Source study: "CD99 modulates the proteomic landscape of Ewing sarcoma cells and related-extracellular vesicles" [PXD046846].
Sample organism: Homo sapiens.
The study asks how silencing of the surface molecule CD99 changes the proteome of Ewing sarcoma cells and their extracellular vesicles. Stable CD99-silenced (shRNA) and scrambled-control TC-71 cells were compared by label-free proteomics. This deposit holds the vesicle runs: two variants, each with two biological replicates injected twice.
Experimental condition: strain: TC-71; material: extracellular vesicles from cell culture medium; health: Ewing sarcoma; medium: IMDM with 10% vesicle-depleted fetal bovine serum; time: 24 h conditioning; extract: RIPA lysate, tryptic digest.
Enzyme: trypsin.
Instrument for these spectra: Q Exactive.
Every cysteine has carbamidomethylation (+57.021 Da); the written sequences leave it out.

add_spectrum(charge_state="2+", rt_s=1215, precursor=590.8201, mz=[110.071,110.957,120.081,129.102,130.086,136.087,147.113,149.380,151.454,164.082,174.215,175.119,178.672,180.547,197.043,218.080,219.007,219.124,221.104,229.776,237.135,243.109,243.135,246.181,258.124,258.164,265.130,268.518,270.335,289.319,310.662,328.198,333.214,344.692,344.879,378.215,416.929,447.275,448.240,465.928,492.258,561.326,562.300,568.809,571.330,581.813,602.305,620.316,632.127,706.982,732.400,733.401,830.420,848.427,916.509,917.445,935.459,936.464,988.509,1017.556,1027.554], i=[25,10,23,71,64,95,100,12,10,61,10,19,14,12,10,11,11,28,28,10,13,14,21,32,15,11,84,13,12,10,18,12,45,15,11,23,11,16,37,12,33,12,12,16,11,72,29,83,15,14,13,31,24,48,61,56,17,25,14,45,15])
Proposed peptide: [+26.0157]-HTLNQIDSVK, probability 85%; alternatively other, probability 15%
Modifications: an acetaldehyde adduct on the N-terminus; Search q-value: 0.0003; Neutral mass: 1179.626 Da
Fragment matches: 110.071 -> imm(H) | 129.102 -> y1-H2O | 130.086 -> y1-NH3 | 136.087 -> a1 | 147.113 -> y1 | 164.082 -> b1 | 237.135 -> a2 | 243.109 -> internal-NQ | 246.181 -> y2 | 265.130 -> b2 | 310.662 -> b5²⁺ | 333.214 -> y3 | 378.215 -> b3 | 448.240 -> y4 | 492.258 -> b4 | 561.326 -> y5 | 581.813 -> prec-H2O²⁺ | 602.305 -> b5-H2O | 620.316 -> b5 | 733.401 -> b6 | 830.420 -> b7-H2O | 848.427 -> b7 | 916.509 -> y8 | 917.445 -> b8-H2O | 935.459 -> b8 | 1017.556 -> y9